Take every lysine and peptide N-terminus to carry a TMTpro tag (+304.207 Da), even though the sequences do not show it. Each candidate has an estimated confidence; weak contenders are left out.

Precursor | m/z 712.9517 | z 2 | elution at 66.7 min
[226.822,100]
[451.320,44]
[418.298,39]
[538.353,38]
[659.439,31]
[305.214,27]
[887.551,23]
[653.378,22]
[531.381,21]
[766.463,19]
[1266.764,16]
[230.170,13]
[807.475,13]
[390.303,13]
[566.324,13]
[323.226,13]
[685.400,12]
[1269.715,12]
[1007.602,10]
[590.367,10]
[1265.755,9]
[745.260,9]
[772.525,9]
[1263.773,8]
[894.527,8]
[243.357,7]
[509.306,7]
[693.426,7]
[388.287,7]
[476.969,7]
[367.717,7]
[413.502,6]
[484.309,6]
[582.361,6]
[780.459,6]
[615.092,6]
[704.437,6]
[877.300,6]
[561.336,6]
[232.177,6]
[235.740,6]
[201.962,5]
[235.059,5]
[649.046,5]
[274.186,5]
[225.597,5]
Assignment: IIQIN[Deamidated]SK (prob. 99%)
Monoisotopic mass: 1423.8896 Da | Precursor mass error: -0.5 ppm | Cleavages seen: 6 of 6 | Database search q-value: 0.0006 | Residues the ladder does not order: none
Assigned peaks:
- y1, 451.32
- y2, 538.35
- y3, 653.38
- y4, 766.46
- y5, 894.53
- y6, 1007.60
- b1, 418.30
- b2, 531.38
- b3, 659.44
- b4, 772.53
- b5, 887.55
- a1, 390.30
- precursor-NH3²⁺, 704.44
- intact tag, 305.21

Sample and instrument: The proteins underwent trypsin digestion. Instrument | Orbitrap Fusion Lumos.